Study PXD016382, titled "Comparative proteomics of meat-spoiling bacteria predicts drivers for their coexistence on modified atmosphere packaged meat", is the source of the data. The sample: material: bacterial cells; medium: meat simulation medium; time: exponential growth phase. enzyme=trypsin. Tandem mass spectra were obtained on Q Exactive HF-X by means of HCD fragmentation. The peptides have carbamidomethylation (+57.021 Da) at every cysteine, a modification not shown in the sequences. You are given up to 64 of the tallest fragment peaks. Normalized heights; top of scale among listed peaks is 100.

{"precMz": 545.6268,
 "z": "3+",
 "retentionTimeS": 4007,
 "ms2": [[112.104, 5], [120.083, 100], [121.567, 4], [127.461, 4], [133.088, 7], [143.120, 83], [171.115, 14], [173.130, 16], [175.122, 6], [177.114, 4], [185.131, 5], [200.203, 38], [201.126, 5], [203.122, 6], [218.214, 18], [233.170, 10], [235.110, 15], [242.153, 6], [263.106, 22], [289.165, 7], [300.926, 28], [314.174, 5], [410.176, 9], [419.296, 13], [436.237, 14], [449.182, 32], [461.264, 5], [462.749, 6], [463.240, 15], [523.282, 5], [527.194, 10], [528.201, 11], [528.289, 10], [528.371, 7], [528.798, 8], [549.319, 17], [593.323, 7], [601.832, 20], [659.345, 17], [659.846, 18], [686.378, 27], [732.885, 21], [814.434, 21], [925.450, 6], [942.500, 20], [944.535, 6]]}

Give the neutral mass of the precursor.
Result 1633.859 Da; calc: (m/z − 1.00728) × 3.

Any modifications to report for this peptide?
No, nothing to report.

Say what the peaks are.
y1 175.122
y2 289.165
y3 436.237
y4 549.319
y5 686.378
y6 814.434
y7 942.500
y8 2+ 528.289
y9 2+ 601.832
y10 2+ 659.345
y11 2+ 732.885
b2 171.115
y7-NH3 2+ 463.240
y9-NH3 2+ 593.323
a2 143.120
FD-CO internal 235.110
IQ internal 242.153
FD internal 263.106
FDF internal 410.176
imm. F 120.083
y10 2+ 13C 659.846

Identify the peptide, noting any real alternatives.
GLFDFIQQHLFNR
How sure: confident

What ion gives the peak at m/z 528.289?
The ion y8 2+ accounts for m/z 528.289: the last 8 residues (IQQHLFNR), charge 2+.

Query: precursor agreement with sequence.
m/z calculated: 545.6194. Resulting error: +13.5 ppm.

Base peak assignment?
The identity of the m/z 120.083 peak is imm. F: the immonium ion of phenylalanine.